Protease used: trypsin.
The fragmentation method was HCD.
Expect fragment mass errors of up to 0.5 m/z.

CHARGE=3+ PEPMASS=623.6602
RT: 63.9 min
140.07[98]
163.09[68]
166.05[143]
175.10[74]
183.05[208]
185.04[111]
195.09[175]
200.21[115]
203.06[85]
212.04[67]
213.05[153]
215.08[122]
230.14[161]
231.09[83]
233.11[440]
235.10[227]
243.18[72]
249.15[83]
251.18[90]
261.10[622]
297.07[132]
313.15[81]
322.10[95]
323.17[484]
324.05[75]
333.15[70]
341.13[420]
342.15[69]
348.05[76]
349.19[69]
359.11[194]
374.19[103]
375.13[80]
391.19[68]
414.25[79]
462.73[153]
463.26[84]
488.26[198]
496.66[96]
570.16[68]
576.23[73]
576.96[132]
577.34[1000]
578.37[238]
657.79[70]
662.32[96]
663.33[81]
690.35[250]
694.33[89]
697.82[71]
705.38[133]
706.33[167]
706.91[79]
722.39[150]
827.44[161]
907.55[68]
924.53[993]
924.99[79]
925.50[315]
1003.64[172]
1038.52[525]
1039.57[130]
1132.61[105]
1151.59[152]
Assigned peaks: 577.34 = y5 | 924.53 = y8 | 1038.52 = y9 | 341.13 = b3-H2O | 690.35 = y6 | 578.37 = y5 isotope | 359.11 = b3 | 706.33 = y12++ | 827.44 = y7 | 213.05 = b2-H2O | 462.73 = y8++ | 1151.59 = y10 | 1039.57 = y9 isotope | 215.08 = y2-NH3 | 203.06 = a2 | 414.25 = y7++ | 175.10 = y1 | 576.23 = y10++ | 333.15 = y3 | 657.79 = y11++ | 907.55 = y8-NH3
Sequences that fit: {"ETQVPYINPHIPFTGR": "99%"}
Modifications: none
Formula: C86H129N23O24
Explained intensity: 46%
Precursor neutral mass: 1867.959 Da
Residues the ladder does not order: E1-Q3, P12-F13, T14-G15